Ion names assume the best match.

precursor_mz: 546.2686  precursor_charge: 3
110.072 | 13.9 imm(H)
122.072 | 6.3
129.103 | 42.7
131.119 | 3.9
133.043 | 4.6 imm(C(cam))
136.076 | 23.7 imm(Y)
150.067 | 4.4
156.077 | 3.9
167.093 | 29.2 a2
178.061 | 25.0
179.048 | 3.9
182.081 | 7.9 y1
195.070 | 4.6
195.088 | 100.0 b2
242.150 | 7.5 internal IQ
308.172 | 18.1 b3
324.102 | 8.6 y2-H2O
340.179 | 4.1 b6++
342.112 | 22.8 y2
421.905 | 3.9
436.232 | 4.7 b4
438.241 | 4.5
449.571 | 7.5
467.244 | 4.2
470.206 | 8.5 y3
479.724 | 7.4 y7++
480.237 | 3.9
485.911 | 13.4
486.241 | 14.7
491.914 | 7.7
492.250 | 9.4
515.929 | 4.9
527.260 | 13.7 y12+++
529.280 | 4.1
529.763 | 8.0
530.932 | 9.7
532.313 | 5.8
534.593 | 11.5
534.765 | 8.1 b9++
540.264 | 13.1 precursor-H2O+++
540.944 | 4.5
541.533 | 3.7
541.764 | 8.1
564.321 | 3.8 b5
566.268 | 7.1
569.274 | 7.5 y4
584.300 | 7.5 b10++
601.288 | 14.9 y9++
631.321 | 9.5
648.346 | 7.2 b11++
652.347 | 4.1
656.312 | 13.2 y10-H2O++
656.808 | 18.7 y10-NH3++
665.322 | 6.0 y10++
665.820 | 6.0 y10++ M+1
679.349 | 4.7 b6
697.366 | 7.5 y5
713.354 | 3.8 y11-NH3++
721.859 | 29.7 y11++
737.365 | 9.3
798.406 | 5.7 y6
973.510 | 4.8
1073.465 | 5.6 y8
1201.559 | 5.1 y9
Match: GHIQKDC(+57.02)TKVKC(+57.02)Y
Estimated confidence: confident, 99%
Not ruled out: none
Formula: C69H113N21O21S2 | Monoisotopic mass: 1635.7861 Da | Mass error: -1.3 ppm | Share of listed intensity explained: 63% | Neutral mass: 1635.784 Da

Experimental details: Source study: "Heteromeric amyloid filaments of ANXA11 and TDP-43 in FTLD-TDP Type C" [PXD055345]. The biological material was derived from Homo sapiens. Proteolysis: chymotrypsin. These are HCD spectra acquired on Q Exactive Plus.